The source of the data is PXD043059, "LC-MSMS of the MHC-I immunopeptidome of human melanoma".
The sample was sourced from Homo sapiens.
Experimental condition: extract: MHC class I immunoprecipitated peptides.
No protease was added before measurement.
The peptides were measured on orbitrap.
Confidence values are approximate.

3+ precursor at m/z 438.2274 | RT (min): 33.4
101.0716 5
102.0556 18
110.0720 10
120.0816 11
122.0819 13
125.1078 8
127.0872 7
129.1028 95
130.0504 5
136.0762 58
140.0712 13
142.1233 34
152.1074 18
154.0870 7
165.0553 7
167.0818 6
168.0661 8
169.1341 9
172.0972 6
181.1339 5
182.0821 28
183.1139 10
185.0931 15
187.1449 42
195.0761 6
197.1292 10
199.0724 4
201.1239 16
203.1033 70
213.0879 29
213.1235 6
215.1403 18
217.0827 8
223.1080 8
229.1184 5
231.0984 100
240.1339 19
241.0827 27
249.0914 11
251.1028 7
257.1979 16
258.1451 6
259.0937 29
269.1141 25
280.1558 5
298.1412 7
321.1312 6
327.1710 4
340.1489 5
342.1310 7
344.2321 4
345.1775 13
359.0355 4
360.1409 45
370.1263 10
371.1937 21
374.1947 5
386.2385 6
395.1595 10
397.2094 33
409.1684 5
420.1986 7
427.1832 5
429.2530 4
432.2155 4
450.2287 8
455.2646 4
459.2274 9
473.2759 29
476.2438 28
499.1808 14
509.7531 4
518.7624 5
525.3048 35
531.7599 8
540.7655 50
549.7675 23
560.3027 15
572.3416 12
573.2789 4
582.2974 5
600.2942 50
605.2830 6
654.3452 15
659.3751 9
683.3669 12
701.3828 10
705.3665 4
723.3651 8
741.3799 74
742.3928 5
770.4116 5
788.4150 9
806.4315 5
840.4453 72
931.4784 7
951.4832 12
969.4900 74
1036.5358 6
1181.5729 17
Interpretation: LTEEVSEKKSY
Probability: 99%
Monoisotopic mass: 1311.6558 Da
Mass error: +3.5 ppm
Share of listed intensity explained: 67%
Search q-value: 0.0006
Protein: Regulator of microtubule dynamics protein 3 (RMDN3, Q96TC7)
Location: 290-300
Taxon: Homo sapiens
Matched peaks:
immonium E	102.0556
immonium Y	136.0762
y1	182.0821
a2	187.1449
b2-H2O	197.1292
int(SE-H2O)	199.0724
int(EV-CO)	201.1239
int(TE-CO)	203.1033
int(TE-H2O)	213.0879
b2	215.1403
int(SE)	217.0827
int(EV)	229.1184
int(TE)	231.0984
int(EK-H2O)	240.1339
int(EE-H2O)	241.0827
y2-H2O	251.1028
int(KK)	257.1979
int(EK)	258.1451
int(EE)	259.0937
y2	269.1141
int(TEE-H2O)	342.1310
int(KKS)	344.2321
int(SEK)	345.1775
int(TEE)	360.1409
y6++	371.1937
int(EKK)	386.2385
y3	397.2094
int(SEKK)	473.2759
y8-H2O++	476.2438
y4	525.3048
y9-H2O++	540.7655
y9++	549.7675
y10++	600.2942
y5	654.3452
y6-H2O	723.3651
y6	741.3799
y7	840.4453
y8-H2O	951.4832
y8	969.4900
y10-H2O	1181.5729